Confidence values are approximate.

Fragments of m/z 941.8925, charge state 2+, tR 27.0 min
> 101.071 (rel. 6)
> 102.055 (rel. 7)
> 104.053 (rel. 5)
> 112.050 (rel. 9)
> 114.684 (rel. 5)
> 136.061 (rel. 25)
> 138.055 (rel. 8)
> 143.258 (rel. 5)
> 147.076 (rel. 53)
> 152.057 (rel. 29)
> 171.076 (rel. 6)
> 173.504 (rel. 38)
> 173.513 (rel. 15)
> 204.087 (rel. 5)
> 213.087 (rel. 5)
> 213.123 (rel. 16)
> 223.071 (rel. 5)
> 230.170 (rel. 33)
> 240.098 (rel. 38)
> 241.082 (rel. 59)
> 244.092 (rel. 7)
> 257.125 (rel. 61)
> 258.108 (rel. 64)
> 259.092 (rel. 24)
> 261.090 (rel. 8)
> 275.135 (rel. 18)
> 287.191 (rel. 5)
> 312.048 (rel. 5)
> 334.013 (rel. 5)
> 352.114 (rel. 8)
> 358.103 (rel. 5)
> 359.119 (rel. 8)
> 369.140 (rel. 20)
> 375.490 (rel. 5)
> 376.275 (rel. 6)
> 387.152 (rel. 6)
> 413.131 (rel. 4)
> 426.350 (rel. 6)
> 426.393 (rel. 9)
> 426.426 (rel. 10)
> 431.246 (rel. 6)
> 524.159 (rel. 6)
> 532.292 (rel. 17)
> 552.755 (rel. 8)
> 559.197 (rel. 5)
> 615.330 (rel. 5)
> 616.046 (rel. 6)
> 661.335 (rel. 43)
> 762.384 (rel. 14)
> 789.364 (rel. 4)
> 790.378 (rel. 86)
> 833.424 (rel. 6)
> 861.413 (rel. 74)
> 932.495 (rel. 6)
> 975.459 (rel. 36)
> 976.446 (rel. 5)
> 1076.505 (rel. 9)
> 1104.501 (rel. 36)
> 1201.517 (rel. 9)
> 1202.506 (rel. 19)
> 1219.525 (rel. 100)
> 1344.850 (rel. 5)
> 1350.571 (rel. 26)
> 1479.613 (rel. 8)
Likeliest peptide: [TMT6plex]-GSGTEEANEDMEEQQ [confident, 99%]
Modified residues: a TMT 6/10/11-plex tag on the N-terminus
Calculated mass: 1881.7737 Da
Precursor mass error: -1.7 ppm
Backbone bonds with an ion: 13 of 14
From protein: Large neutral amino acids transporter small subunit 2 (SLC7A8, Q9UHI5)
Protein positions: 501-515
Organism: Homo sapiens
Specificity: one end was not made by the enzyme
Residues whose order the peaks leave open: S2-G3
Matched peaks:
mz,ion
147.076,y1
275.135,y2
287.191,b1
431.246,b3
532.292,b4
661.335,b5
790.378,b6
861.413,b7
975.459,b8
1104.501,b9
1219.525,b10
1350.571,b11
1479.613,b12
257.125,y2-H2O
258.108,y2-NH3
387.152,y3-NH3
1201.517,b10-H2O
1202.506,b10-NH3
762.384,a6
833.424,a7
1076.505,a9
241.082,int. EE-H2O
244.092,int. NE
259.092,int. EE
261.090,int. ME
359.119,int. NED
101.071,Imm-Q
102.055,Imm-E
104.053,Imm-M
230.170,tag ion

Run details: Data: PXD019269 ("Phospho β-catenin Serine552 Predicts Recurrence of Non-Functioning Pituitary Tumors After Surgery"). The sample originates from Homo sapiens. Experimental condition: material: pituitary tumour tissue; clinical group: non-functioning pituitary tumour; extract: TiO2 phosphopeptide enrichment; tmt channels: non-invasive/non-recurrent (126), invasive (127, 129), recurrent (130); fraction: bRPLC fraction 7. The peptides result from digestion with trypsin. The mass spectrometer used was LTQ Orbitrap, with HCD as the fragmentation method.